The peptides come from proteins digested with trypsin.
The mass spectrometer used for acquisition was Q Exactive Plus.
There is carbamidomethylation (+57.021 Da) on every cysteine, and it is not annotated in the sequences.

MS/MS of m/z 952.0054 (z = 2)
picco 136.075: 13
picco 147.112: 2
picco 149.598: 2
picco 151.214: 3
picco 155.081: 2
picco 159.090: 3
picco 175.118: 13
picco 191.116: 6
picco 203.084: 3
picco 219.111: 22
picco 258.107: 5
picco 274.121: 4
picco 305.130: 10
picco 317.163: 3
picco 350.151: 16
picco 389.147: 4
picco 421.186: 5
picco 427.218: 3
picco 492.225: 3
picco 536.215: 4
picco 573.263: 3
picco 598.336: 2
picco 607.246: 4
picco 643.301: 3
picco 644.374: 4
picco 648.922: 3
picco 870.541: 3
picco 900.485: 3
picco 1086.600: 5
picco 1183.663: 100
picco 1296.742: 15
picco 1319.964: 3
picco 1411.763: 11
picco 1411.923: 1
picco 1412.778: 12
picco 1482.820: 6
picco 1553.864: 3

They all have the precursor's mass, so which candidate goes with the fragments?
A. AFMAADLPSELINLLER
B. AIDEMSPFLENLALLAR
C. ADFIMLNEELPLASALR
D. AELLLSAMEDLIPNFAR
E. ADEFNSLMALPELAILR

AFMAADLPSELINLLER, option A. b and y ion matches: 14 for A, 1 for B, 1 for C, 1 for D and 1 for E.

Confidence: 99%
Explained peaks: y10 1183.663; b2 219.111; b3 350.151; y11 1296.742; y1 175.118; y12 13C 1412.778; y12 1411.763; y13 1482.820; a2 191.116; b4 421.186; y9 1086.600; int. AAD 258.107; int. MAAD 389.147; y5 644.374; b6 607.246; int. MAA 274.121; y7 870.541; y14 1553.864; int. MA 203.084; int. LPSE 427.218; b5 492.225